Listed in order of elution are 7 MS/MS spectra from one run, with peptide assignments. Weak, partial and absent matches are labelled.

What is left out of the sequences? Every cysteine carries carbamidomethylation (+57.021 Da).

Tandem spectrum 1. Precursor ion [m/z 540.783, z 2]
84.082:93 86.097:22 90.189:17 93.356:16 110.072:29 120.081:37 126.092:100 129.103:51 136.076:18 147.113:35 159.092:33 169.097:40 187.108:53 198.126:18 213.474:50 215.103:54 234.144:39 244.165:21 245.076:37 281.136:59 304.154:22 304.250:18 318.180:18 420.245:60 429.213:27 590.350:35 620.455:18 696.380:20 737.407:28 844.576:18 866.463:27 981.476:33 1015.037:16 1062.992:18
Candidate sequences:
- VDEFK[+42.0106]SVSK (0.99)
PTMs: acetylation on K5
Formula: C48H77N11O17
Organism: Homo sapiens
Order taken from the database: V1-D2, E3-F4, S6-V7
Peak identities: 84.082 = imm. K-NH3, 120.081 = imm. F, 126.092 = imm. K(ac)-NH3, 129.103 = y(1)-H2O, 147.113 = y(1), 187.108 = a(2), 215.103 = b(2), 234.144 = y(2), 420.245 = y(4), 590.350 = y(5), 866.463 = y(7)

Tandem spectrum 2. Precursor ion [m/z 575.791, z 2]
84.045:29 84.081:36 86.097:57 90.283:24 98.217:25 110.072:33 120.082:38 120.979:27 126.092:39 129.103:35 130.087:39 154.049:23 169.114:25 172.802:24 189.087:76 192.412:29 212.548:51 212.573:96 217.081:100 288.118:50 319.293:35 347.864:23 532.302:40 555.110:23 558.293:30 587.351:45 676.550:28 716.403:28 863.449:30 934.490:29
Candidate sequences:
- SEAFEALQQK (0.80)
Peak identities: 84.045 = imm. E-H2O, 84.081 = imm. K-NH3, 86.097 = imm. L/I, 120.082 = imm. F, 129.103 = y(1)-H2O, 130.087 = y(1)-NH3, 189.087 = a(2), 217.081 = b(2), 288.118 = b(3), 587.351 = y(5), 716.403 = y(6), 863.449 = y(7), 934.490 = y(8)

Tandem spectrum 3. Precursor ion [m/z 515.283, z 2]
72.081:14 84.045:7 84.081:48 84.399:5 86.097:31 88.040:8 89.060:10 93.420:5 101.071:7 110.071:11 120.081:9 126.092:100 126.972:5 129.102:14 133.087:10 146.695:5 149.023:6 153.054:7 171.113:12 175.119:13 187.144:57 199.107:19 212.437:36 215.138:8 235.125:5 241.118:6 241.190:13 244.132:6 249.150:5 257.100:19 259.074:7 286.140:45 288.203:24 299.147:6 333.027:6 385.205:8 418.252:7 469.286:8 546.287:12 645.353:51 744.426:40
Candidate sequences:
- DK[+42.0106]VVEEIR (0.99)
PTMs: acetylation on K2
Formula: C44H76N12O16
Organism: Homo sapiens
Order taken from the database: D1-K2
Peak identities: 72.081 = imm. V, 84.045 = imm. E-H2O, 86.097 = imm. L/I, 88.040 = a(1), 126.092 = imm. K(ac)-NH3, 175.119 = y(1), 286.140 = b(2), 288.203 = y(2), 385.205 = b(3), 546.287 = y(4), 645.353 = y(5), 744.426 = y(6)

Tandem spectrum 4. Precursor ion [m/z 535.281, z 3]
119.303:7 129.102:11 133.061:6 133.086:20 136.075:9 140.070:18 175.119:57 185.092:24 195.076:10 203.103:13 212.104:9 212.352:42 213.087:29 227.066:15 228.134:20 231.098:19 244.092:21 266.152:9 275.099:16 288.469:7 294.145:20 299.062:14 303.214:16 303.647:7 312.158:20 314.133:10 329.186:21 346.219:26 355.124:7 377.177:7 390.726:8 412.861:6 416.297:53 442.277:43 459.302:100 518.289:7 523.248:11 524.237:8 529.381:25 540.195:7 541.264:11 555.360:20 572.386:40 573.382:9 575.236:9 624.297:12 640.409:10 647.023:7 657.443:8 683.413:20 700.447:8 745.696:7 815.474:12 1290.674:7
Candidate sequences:
- ETVQTTEDQILK[+43.0058]R (0.90)
PTMs: carbamylation on K12
Formula: C66H114N20O26
Organism: Homo sapiens
Order taken from the database: E1-T2, V3-E7
Peak identities: 175.119 = y(1), 203.103 = a(2), 213.087 = b(2)-H2O, 228.134 = int(VQ), 231.098 = b(2), 244.092 = int(DQ), 312.158 = b(3)-H2O, 346.219 = y(2), 442.277 = y(3)-NH3, 459.302 = y(3), 541.264 = b(5)-H2O, 555.360 = y(4)-NH3, 572.386 = y(4), 683.413 = y(5)-NH3, 700.447 = y(5), 815.474 = y(6)

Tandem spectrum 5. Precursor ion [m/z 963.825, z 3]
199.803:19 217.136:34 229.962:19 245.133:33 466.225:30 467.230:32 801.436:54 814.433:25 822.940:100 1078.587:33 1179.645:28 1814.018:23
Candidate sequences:
- IMNSFGPSAATPAPPGVDTPPPSRPEK[+43.0058]K (0.35)
Peak identities: 217.136 = a(2), 245.133 = b(2), 814.433 = y(15)-NH3++, 822.940 = y(15)++, 1078.587 = y(9), 1179.645 = y(10)

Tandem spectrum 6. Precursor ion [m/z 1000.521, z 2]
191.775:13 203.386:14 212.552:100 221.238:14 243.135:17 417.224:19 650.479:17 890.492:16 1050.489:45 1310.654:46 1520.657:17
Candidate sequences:
- ELLYK[+42.0106]FICTTSAIQNR as its M+1 isotope (0.90)
PTMs: acetylation on K5
Formula: C89H143N23O27S
Organism: Homo sapiens
Order taken from the database: E1-L2, L3-K5, F6-I7, C8-I13, Q14-R16
Peak identities: 243.135 = b(2), 417.224 = y(3), 1050.489 = y(9), 1310.654 = y(11)

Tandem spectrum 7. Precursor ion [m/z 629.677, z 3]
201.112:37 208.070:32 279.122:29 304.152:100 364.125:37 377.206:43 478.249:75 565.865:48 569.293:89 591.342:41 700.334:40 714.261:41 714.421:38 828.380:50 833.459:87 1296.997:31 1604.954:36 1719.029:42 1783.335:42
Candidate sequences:
- SPVDK[+42.0106]MQLLEIITTEK (0.90)
PTMs: acetylation on K5
Formula: C83H143N19O28S
Organism: Homo sapiens
Order taken from the database: S1-K5, E10-I11, T14-K16
Peak identities: 377.206 = y(3), 478.249 = y(4), 569.293 = b(5), 591.342 = y(5), 700.334 = b(6), 828.380 = b(7), 833.459 = y(7)

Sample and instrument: The sample was obtained from Homo sapiens. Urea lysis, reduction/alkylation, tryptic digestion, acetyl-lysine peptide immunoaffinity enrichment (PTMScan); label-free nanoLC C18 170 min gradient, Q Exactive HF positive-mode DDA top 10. Digestion of the proteins employed trypsin. The spectra were recorded on Q Exactive HF.